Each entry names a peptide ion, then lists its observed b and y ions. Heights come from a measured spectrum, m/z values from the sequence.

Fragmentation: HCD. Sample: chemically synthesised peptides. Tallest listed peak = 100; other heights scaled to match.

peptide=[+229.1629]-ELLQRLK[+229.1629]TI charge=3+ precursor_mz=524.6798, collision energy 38
132.102 <7> (y1+)
233.150 <19> (y2+)
359.213 <44> (b1+)
435.274 <33> (b5++)
472.297 <100> (b2+)
494.329 <11> (y6++)
550.871 <15> (y7++)
585.381 <96> (b3+)
590.407 <59> (y3+)
607.413 <48> (y8++)
703.492 <41> (y4+)
713.440 <26> (b4+)
982.625 <4> (b6+)

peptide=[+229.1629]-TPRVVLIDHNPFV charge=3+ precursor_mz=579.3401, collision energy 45
265.155 <8> (y2+)
292.690 <5> (b3++)
331.218 <6> (b1+)
362.207 <3> (y3+)
391.758 <4> (b5++)
448.300 <10> (b6++)
504.842 <7> (b7++)
562.355 <100> (b8++)
630.885 <6> (b9++)
687.906 <2> (b10++)
782.509 <1> (b5+)
895.593 <3> (b6+)
1008.677 <1> (b7+)
1123.704 <7> (b8+)

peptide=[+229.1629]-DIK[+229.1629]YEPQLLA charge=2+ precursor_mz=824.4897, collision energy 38
203.139 <10> (y2+)
345.197 <60> (b1+)
458.281 <17> (b2+)
541.334 <6> (y5+)
554.326 <100> (b5++)
602.853 <39> (b6++)
666.882 <82> (b7++)
723.424 <10> (b8++)
779.966 <1> (b9++)
815.539 <11> (b3+)
978.602 <6> (b4+)
1107.645 <10> (b5+)
1204.698 <1> (b6+)
1332.756 <2> (b7+)

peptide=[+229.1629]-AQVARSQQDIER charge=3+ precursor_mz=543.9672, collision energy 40
175.119 <100> (y1+)
301.207 <9> (b1+)
304.162 <23> (y2+)
378.240 <6> (b5++)
417.246 <33> (y3+)
429.266 <35> (b2+)
485.785 <6> (b7++)
528.334 <23> (b3+)
532.273 <7> (y4+)
549.815 <6> (b8++)
601.318 <4> (y10++)
607.328 <70> (b9++)
660.331 <8> (y5+)
663.870 <7> (b10++)
665.347 <3> (y11++)
728.391 <9> (b11++)
788.390 <9> (y6+)
875.422 <15> (y7+)

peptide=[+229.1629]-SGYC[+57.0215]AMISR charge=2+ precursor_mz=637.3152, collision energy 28
175.119 <100> (y1+)
262.151 <18> (y2+)
317.202 <44> (b1+)
374.224 <17> (b2+)
375.235 <10> (y3+)
450.707 <6> (y7++)
506.276 <4> (y4+)
537.287 <15> (b3+)
577.313 <13> (y5+)
697.318 <22> (b4+)
737.343 <14> (y6+)
768.355 <66> (b5+)
899.395 <92> (b6+)
900.407 <36> (y7+)
957.428 <28> (y8+)
1012.479 <44> (b7+)
1099.511 <44> (b8+)

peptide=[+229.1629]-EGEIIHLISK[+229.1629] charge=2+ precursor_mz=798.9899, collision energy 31
359.213 <29> (b1+)
376.276 <74> (y1+)
463.308 <92> (y2+)
545.277 <66> (b3+)
576.392 <68> (y3+)
658.361 <83> (b4+)
689.476 <55> (y4+)
771.445 <100> (b5+)
826.535 <77> (y5+)
908.504 <69> (b6+)
939.619 <57> (y6+)
1021.588 <57> (b7+)
1134.672 <52> (b8+)

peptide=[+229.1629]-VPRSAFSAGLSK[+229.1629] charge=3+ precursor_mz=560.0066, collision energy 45
291.700 <24> (b3++)
329.239 <100> (b1+)
335.216 <8> (b4++)
370.734 <5> (b5++)
376.276 <41> (y1+)
426.291 <3> (b2+)
444.269 <4> (b6++)
463.308 <88> (y2+)
487.785 <10> (b7++)
523.303 <5> (b8++)
551.814 <22> (b9++)
576.392 <15> (y3+)
582.393 <3> (b3+)
608.356 <5> (b10++)
633.413 <44> (y4+)
651.872 <2> (b11++)
669.424 <2> (b4+)
675.391 <13> (y11++)
704.450 <21> (y5+)
791.482 <23> (y6+)
887.530 <3> (b6+)
938.551 <7> (y7+)
974.562 <5> (b7+)
1009.588 <3> (y8+)
1045.599 <3> (b8+)
1096.620 <5> (y9+)
1102.621 <16> (b9+)
1215.705 <2> (b10+)
1302.737 <1> (b11+)
1349.774 <4> (y11+)

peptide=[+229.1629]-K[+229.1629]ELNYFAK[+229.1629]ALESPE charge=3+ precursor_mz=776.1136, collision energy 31
148.060 <3> (y1+)
245.113 <100> (y2+)
332.145 <31> (y3+)
358.739 <15> (b2++)
415.281 <10> (b3++)
472.302 <20> (b4++)
553.834 <23> (b5++)
587.428 <2> (b1+)
627.368 <17> (b6++)
662.887 <11> (b7++)
716.471 <3> (b2+)
841.516 <12> (b8++)
877.034 <13> (b9++)
933.576 <10> (b10++)
943.598 <3> (b4+)
998.098 <26> (b11++)
1002.567 <4> (y7+)
1041.614 <21> (b12++)
1073.604 <5> (y8+)
1220.672 <3> (y9+)
1497.779 <2> (y11+)

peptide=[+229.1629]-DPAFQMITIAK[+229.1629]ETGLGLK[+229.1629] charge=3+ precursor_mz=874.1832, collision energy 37
345.197 <100> (b1+)
376.276 <26> (y1+)
442.250 <4> (b2+)
489.360 <6> (y2+)
513.287 <16> (b3+)
546.381 <21> (y3+)
652.421 <9> (y8++)
659.465 <6> (y4+)
660.355 <16> (b4+)
687.940 <17> (y9++)
716.487 <14> (y5+)
744.482 <7> (y10++)
788.414 <22> (b5+)
795.006 <19> (y11++)
817.534 <19> (y6+)
837.986 <13> (b11++)
851.548 <9> (y12++)
902.508 <11> (b12++)
917.068 <11> (y13++)
919.455 <17> (b6+)
946.577 <14> (y7+)
953.031 <4> (b13++)
981.097 <8> (y14++)
1032.539 <7> (b7+)
1038.084 <4> (b15++)
1054.631 <5> (y15++)
1066.595 <5> (b16++)
1090.150 <2> (y16++)
1123.137 <4> (b17++)
1133.586 <5> (b8+)
1138.676 <33> (y17++)
1246.670 <3> (b9+)
1303.835 <5> (y8+)
1317.707 <2> (b10+)
1374.872 <6> (y9+)
1589.004 <4> (y11+)

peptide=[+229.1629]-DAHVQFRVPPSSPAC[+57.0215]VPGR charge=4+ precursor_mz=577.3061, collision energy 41
165.100 <6> (y3++)
175.119 <58> (y1+)
232.140 <13> (y2+)
277.150 <37> (b3++)
329.193 <100> (y3+)
345.197 <42> (b1+)
361.868 <22> (b7+++)
378.695 <15> (y7++)
390.714 <16> (b5++)
394.891 <12> (b8+++)
416.234 <46> (b2+)
427.242 <24> (b9+++)
428.262 <34> (y4+)
459.593 <10> (b10+++)
542.298 <61> (b7++)
553.293 <55> (b3+)
588.292 <96> (y5+)
591.833 <39> (b8++)
640.359 <22> (b9++)
652.362 <16> (b4+)
659.329 <76> (y6+)
688.885 <8> (b10++)
732.401 <39> (b11++)
756.382 <50> (y7+)
763.898 <10> (y14++)
775.917 <15> (b12++)
780.420 <8> (b5+)
827.928 <12> (y15++)
843.414 <9> (y8+)
859.962 <9> (b14++)

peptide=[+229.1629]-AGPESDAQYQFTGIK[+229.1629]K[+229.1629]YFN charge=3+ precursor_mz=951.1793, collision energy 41
120.081 <10> (F immonium)
301.207 <46> (b1+)
358.229 <40> (b2+)
455.282 <2> (b3+)
579.358 <3> (y5++)
584.324 <37> (b4+)
635.900 <3> (y6++)
664.411 <5> (y7++)
671.356 <14> (b5+)
714.934 <4> (y8++)
786.383 <100> (b6+)
800.450 <13> (y4+)
852.498 <2> (y10++)
857.420 <31> (b7+)
985.479 <40> (b8+)
1026.544 <3> (b15++)
1033.577 <5> (y13++)
1148.542 <10> (b9+)
1157.708 <7> (y5+)
1270.792 <2> (y6+)
1276.601 <5> (b10+)
1327.814 <6> (y7+)
1428.861 <4> (y8+)

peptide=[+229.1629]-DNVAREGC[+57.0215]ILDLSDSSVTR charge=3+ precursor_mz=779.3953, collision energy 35
175.119 <38> (y1+)
276.167 <4> (y2+)
345.197 <13> (b1+)
375.235 <2> (y3+)
393.227 <8> (b5++)
457.748 <4> (b6++)
459.240 <5> (b2+)
462.267 <3> (y4+)
486.259 <4> (b7++)
549.299 <62> (y5+)
558.308 <11> (b3+)
566.274 <12> (b8++)
622.816 <13> (b9++)
629.346 <10> (b4+)
664.326 <7> (y6+)
679.358 <15> (b10++)
736.872 <100> (b11++)
751.358 <16> (y7+)
793.414 <12> (b12++)
836.930 <6> (b13++)
854.420 <2> (y15++)
864.442 <50> (y8+)
889.939 <3> (y16++)
894.443 <54> (b14++)
914.489 <2> (b6+)
937.959 <10> (b15++)
939.473 <4> (y17++)
979.469 <27> (y9+)
981.475 <13> (b16++)
996.494 <20> (y18++)
1031.010 <5> (b17++)
1081.533 <8> (b18++)
1092.553 <26> (y10+)
1205.637 <6> (y11+)
1244.625 <3> (b9+)
1365.668 <2> (y12+)
1422.689 <5> (y13+)
1472.736 <2> (b11+)
1551.732 <3> (y14+)

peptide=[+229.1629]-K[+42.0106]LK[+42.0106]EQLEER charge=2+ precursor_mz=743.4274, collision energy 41
175.119 <93> (y1+)
304.162 <71> (y2+)
400.276 <100> (b1+)
406.758 <7> (b4++)
433.204 <7> (y3+)
513.360 <44> (b2+)
527.329 <2> (b6++)
546.288 <8> (y4+)
674.347 <18> (y5+)
683.465 <40> (b3+)
803.389 <6> (y6+)
812.508 <34> (b4+)
940.567 <19> (b5+)
973.495 <9> (y7+)
1086.579 <12> (y8+)
1182.693 <3> (b7+)